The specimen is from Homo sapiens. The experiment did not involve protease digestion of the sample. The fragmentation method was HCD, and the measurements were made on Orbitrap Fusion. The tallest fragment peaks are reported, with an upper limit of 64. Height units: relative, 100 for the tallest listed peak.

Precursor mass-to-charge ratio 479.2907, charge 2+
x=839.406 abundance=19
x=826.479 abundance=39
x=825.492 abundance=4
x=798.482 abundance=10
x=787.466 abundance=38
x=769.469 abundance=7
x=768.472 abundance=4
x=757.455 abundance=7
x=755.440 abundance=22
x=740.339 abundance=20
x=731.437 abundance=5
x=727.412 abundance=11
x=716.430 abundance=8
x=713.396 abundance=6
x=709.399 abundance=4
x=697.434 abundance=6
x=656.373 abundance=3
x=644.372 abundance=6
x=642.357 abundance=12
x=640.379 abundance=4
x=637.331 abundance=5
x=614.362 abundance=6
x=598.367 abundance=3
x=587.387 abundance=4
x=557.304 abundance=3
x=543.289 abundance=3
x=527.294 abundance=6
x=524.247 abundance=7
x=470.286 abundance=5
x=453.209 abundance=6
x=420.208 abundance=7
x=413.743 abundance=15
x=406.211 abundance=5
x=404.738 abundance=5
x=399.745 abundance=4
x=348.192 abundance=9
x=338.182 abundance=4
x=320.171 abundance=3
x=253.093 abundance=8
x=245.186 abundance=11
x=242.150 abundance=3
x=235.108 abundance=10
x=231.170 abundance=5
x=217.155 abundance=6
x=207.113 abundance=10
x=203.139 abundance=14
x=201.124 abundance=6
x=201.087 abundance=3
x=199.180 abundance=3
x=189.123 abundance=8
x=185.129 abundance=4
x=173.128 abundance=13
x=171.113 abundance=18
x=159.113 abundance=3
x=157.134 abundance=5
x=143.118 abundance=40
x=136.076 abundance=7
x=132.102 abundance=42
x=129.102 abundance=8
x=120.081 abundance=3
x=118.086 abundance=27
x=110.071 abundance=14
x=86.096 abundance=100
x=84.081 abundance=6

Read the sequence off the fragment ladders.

The precursor sits at m/z 479.2907 with charge 2+, so the neutral mass is 956.567 Da.

y series (read from the C-terminus; start 19.018, water plus a proton):
y1 132.102: +113.084 = L/I
y2 231.170: +99.068 = V
y 587.387: +356.217 = a gap, left open
y 716.430: +129.043 = E
y 787.466: +71.036 = A
Last y ion to whole peptide (MH+): 170.11 = a mass that would fit A + V, or G + L/I

Take a proton (1.007) as the start and read the b series from the N-terminus:
b2 171.113: +170.106 = a mass that would fit A + V, or G + L/I
b3 242.150: +71.037 = A
b5 527.294: +285.144 = a mass that would fit E + R, or V + W
b6 640.379: +113.085 = L/I
b7 727.412: +87.033 = S
b8 826.479: +99.067 = V
From the final b ion to the whole peptide (MH+ minus water): 113.08 = L/I

Across the two ladders, b 527.294 to the complement of y 587.387: 156.10 = R

Together the steps give {170.106}AERLSVL, with each open stretch written as its mass. L stands for leucine or isoleucine, which have the same mass.

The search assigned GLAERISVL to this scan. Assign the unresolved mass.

- GL: calculated 170.106, observed 170.106
Total: 956.565 Da calculated, 956.567 Da from the precursor.

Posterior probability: 99%
Peak assignments: 132.102 [y1+ +L], 231.170 [y2+ +V], 587.387 [y5+ +RIS], 716.430 [y6+ +E], 787.466 [y7+ +A], 171.113 [b2+ +GL], 242.150 [b3+ +A], 527.294 [b5+ +ER], 640.379 [b6+ +I], 727.412 [b7+ +S], 826.479 [b8+ +V], 413.743 [b8++], 709.399 [b7-H2O+], 404.738 [b8-H2O++], 143.118 [a2+], 798.482 [a8+], 470.286 [parent-H2O++], 157.134 [int LA-CO], 185.129 [int LA], 201.087 [int AE], 86.096 [immonium L/I]
Probable second peptide in the scan: SLHDALCVV [z=2] - 118.086 [y1+], 201.124 [b2+], 217.155 [y2+], 338.182 [b3+], 453.209 [b4+], 524.247 [b5+], 637.331 [b6+], 740.339 [b7+], 839.406 [b8+]